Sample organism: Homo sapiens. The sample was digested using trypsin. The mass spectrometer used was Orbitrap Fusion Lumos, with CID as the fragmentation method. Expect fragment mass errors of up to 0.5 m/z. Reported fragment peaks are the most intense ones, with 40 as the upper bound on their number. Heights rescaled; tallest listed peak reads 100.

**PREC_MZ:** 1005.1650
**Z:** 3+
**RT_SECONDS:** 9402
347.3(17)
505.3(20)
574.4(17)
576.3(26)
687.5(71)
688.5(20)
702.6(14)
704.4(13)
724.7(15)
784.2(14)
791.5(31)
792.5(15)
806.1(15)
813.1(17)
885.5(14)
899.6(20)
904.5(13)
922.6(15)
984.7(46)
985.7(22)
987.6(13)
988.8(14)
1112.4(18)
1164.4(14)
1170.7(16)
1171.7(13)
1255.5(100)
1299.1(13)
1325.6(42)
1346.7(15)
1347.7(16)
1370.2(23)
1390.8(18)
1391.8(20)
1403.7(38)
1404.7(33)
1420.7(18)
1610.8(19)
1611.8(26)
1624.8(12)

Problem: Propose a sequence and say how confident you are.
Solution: [TMT6plex]-AAAMLPTVGEGYGYGPESELSQASAATR
How sure: 99%

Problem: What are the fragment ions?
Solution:
  347.3 y3
  505.3 y5
  574.4 b4
  576.3 y6
  687.5 b5
  688.5 b5 M+1
  702.6 y14(2+)
  704.4 y7
  784.2 y15(2+)
  791.5 y8
  792.5 y8 M+1
  806.1 b14(2+)
  885.5 b7
  904.5 y9
  922.6 y18(2+)
  984.7 b8
  985.7 b8 M+1
  1112.4 b20(2+)
  1164.4 y23(2+)
  1170.7 b10
  1171.7 b10 M+1
  1255.5 b23(2+)
  1299.1 b24(2+)
  1325.6 b25-18(2+) or b25-17(2+)
  1346.7 y13
  1370.2 b26(2+)
  1390.8 b12
  1403.7 y14
  1404.7 y14 M+1
  1610.8 b14

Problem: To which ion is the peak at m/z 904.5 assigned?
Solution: mz=904.5; ion=y9; description=the last 9 residues (LSQASAATR), charge 1+

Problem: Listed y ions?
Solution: y3, y5, y6, y7, y8, y9, y13, y14, y15, y18 and y23.

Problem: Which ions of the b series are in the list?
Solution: b4, b5, b7, b8, b10, b12, b14, b20, b23, b24 and b26.

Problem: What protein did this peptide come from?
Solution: RNA-binding protein 4B (RBM4B, Q9BQ04), residues 309 to 336.